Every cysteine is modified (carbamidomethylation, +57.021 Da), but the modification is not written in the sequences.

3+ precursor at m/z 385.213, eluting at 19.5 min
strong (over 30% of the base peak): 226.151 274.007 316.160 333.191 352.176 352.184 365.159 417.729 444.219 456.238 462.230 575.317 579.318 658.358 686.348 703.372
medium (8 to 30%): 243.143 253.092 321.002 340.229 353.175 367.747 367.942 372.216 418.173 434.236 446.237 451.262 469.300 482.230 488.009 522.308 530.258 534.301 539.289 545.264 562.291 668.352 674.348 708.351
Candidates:
- KPPQQLEWK - 0.99
Modifications: none; Cleavages seen: 5 of 8; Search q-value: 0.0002; Source protein: Advanced glycosylation end product-specific receptor (Ager, Q62151); Residues: 44-52; Residues the ladder does not order: K1-P2, P3-Q4, W8-K9
Peak identities:
* 575.317 = y4
* 444.219 = y3-H2O
* 462.230 = y3
* 333.191 = y2
* 703.372 = y5
* 579.318 = b5
* 686.348 = y5-NH3
* 316.160 = y2-NH3
* 352.184 = y5²⁺
* 226.151 = b2
* 456.238 = y7-NH3²⁺
* 451.262 = b4
* 562.291 = b5-NH3
* 434.236 = b4-NH3

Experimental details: Sample: Mus musculus. Sample conditions: strain: C57BL/6; material: lung; extract: extracellular matrix. The enzyme used for digestion was trypsin. The peptides were measured on Q Exactive HF.